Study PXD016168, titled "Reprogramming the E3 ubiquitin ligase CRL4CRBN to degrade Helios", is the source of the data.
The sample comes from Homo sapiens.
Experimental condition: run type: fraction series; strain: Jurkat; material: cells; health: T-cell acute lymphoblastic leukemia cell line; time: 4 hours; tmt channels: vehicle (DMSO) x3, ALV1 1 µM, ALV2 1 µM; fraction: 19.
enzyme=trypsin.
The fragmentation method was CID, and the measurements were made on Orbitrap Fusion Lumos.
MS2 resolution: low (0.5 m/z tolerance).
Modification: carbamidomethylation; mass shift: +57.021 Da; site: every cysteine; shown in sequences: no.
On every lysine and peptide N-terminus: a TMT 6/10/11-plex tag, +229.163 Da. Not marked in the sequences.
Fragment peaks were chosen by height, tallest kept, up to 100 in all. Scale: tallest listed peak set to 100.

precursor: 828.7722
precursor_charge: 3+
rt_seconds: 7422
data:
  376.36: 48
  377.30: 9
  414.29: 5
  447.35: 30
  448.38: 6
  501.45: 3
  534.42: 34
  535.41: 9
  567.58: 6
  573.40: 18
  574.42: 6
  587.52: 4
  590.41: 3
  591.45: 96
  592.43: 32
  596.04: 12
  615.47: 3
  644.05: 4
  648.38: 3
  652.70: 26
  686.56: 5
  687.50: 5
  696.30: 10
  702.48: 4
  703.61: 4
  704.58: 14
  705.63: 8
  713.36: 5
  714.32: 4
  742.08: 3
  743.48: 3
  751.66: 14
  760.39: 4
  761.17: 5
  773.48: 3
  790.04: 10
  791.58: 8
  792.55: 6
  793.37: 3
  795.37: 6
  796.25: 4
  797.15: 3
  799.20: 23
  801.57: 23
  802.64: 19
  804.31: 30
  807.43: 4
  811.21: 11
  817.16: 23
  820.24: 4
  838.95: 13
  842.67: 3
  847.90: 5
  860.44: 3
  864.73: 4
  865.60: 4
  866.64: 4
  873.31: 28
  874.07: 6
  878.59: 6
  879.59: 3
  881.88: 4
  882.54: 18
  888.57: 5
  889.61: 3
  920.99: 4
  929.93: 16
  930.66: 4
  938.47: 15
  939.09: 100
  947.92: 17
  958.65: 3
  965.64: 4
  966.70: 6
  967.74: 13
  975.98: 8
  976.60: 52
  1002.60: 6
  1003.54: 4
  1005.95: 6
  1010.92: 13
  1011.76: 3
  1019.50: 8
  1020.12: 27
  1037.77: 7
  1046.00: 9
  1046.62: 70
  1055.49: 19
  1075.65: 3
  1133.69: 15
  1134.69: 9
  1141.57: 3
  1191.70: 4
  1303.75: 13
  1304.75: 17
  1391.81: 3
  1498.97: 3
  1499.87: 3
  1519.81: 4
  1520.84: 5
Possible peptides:
- ALSNSVSNMGLSESSSLGSAK	confident, 99%
PTMs: only the fixed ones | Molecular formula: C97[13C]8H180N26[15N]2O38S | Bonds covered: 19 of 20 | Species: Homo sapiens | Precursor neutral mass: 2483.295 Da | Residues the ladder does not order: A1-L2
Peak assignments: 376.36 -> y1 +K, 447.35 -> y2 +A, 534.42 -> y3 +S, 591.45 -> y4 +G, 704.58 -> y5 +L, 791.58 -> y6 +S, 878.59 -> y7 +S, 965.64 -> y8 +S, 742.08 -> y13²⁺, 799.20 -> y14²⁺ +N, 842.67 -> y15²⁺ +S, 414.29 -> b2 +AL, 501.45 -> b3 +S, 615.47 -> b4 +N, 702.48 -> b5 +S, 801.57 -> b6 +V, 888.57 -> b7 +S, 1002.60 -> b8 +N, 1133.69 -> b9 +M, 596.04 -> b10²⁺ +G, 1303.75 -> b11 +L, 652.70 -> b11²⁺, 696.30 -> b12²⁺ +S, 1519.81 -> b13 +E, 804.31 -> b14²⁺ +S, 947.92 -> b17²⁺ +SSL, 1055.49 -> b20²⁺ +GSA, 573.40 -> y4-H2O, 686.56 -> y5-H2O, 790.04 -> y14-H2O²⁺, 751.66 -> b13-H2O²⁺, 938.47 -> b17-H2O²⁺, 1046.00 -> b20-H2O²⁺, 377.30 -> y1 13C, 448.38 -> y2 13C, 535.41 -> y3 13C, 592.43 -> y4 13C, 705.63 -> y5 13C, 879.59 -> y7 13C, 889.61 -> b7 13C, 1003.54 -> b8 13C, 1134.69 -> b9 13C